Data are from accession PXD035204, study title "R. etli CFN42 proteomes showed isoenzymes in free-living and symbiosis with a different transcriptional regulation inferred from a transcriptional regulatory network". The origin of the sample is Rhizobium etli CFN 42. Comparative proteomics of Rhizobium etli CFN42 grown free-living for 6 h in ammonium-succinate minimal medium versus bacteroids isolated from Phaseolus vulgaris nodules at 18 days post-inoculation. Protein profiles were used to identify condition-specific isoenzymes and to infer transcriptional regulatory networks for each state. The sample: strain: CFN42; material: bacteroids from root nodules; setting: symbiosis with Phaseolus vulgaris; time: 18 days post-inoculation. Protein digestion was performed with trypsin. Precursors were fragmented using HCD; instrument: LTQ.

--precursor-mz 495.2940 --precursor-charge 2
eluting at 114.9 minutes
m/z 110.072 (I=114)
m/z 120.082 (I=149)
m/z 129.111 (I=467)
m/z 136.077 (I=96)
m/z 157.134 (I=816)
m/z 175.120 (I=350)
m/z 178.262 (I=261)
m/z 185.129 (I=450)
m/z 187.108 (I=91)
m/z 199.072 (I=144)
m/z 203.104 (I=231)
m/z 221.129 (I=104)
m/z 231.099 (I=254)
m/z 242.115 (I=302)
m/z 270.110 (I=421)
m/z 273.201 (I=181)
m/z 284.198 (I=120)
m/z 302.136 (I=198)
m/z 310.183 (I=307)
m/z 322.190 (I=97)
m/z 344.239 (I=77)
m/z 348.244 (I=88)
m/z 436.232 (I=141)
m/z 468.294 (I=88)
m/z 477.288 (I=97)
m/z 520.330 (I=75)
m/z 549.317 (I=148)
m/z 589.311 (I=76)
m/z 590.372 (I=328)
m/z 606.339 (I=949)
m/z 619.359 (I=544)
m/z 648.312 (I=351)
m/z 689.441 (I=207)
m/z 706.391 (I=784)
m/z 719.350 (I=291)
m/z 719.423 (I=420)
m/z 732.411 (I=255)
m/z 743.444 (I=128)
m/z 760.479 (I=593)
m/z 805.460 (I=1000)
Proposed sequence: AIVSPFSIR (0.99)
Molecular formula: C46H76N12O12
Calculated monoisotopic mass: 988.5706 Da
Precursor error: +2.9 ppm
Intensity explained: 38%
Bond coverage: 4 of 8
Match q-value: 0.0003
Protein: ABC transporter, ATP-binding protein (RHE_CH04031, Q2K311)
Organism: Rhizobium etli
Order not fixed by the main ion series: A1-I2, P5-I8
Annotation: y7 = 805.46; a2 = 157.13; y6 = 706.39; y5 = 619.36; b2 = 185.13; y1 = 175.12; y5 2+ = 310.18; imm(F) = 120.08; b3 = 284.20